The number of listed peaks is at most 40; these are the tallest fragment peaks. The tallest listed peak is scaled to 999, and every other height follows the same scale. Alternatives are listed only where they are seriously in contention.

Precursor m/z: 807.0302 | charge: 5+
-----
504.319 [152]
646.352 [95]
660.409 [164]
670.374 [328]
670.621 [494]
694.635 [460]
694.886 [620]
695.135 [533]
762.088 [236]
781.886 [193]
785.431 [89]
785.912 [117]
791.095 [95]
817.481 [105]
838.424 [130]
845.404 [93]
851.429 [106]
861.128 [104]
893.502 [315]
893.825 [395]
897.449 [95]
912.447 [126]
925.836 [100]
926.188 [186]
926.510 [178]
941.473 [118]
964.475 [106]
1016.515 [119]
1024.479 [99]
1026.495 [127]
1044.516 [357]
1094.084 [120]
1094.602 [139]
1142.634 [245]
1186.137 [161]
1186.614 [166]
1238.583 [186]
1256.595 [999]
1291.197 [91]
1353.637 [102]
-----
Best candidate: EYTVRFTFPDPPPLSPPVLGLHGVTFGYEGQKPLFK (0.90)
PTMs: none; Matched intensity: 44%; Cleavages seen: 11 of 35; Source protein: ATP-binding cassette sub-family F member 1 (Abcf1, Q6P542); Protein positions: 599-634; Organism: Mus musculus; Neutral mass: 4030.115 Da; Order not shown by the fragments: E1-T7, P9-D10, P13-L14, P17-H22, G23-E29, G30-K32, P33-K36
Explained peaks: y4 504.319; y21^3 762.088; y14^2 785.912; y22^3 791.095; y7 817.481; y24^3 861.128; y25^3 893.502; b7 897.449; y26^3 925.836; a8 1016.515; b8-H2O 1026.495; b8 1044.516; y20^2 1094.084; y21^2 1142.634; y22^2 1186.137; b10-H2O 1238.583; b10 1256.595; y24^2 1291.197; b11 1353.637

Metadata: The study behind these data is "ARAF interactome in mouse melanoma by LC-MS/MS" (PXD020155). Taxon: Mus musculus. Sample conditions: strain: NRAS-mutated mouse melanoma cells; material: cultured melanoma cells; medium: HAM F-12 with 10% fetal bovine serum; extract: anti-ARAF immunoprecipitation, on-bead tryptic digest. The proteins underwent trypsin digestion. The instrument in this experiment was Q Exactive HF-X; ions were fragmented by HCD.